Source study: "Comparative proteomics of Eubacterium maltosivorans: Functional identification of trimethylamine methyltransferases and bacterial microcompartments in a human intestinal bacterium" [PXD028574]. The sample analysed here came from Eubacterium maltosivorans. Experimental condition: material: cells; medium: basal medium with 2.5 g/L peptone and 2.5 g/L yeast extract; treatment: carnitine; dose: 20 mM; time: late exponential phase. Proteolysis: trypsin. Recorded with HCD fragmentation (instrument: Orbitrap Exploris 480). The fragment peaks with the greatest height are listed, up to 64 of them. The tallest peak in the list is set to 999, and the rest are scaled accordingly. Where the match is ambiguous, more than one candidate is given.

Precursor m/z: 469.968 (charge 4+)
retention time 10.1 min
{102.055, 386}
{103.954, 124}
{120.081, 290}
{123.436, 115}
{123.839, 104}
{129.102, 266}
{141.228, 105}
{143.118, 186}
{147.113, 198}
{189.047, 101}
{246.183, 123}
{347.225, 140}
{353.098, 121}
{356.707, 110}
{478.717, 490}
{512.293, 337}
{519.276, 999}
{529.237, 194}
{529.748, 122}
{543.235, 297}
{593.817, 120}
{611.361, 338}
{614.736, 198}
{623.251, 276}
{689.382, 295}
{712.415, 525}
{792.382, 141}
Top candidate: FKAHDENNECGIGDTVK
Confidence: confident
Monoisotopic mass: 1875.8421 Da
Matched intensity: 61%
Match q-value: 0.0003
Source protein: Small ribosomal subunit protein uS17 (rpsQ, A0A4P9C8B3)
Protein positions: 46-62
Order not fixed by the main ion series: F1-N8, G13-D14
Identified fragments:
{102.055, 386} = imm E
{103.954, 124} = n/a
{120.081, 290} = imm F
{123.436, 115} = n/a
{123.839, 104} = n/a
{129.102, 266} = y1-18
{141.228, 105} = n/a
{143.118, 186} = n/a
{147.113, 198} = y1
{189.047, 101} = n/a
{246.183, 123} = y2
{347.225, 140} = y3
{353.098, 121} = n/a
{356.707, 110} = n/a
{478.717, 490} = b8(2+)
{512.293, 337} = n/a
{519.276, 999} = y5
{529.237, 194} = n/a
{529.748, 122} = n/a
{543.235, 297} = b9(2+)
{593.817, 120} = n/a
{611.361, 338} = n/a
{614.736, 198} = b11-17(2+)
{623.251, 276} = b11(2+)
{689.382, 295} = y7
{712.415, 525} = n/a
{792.382, 141} = y8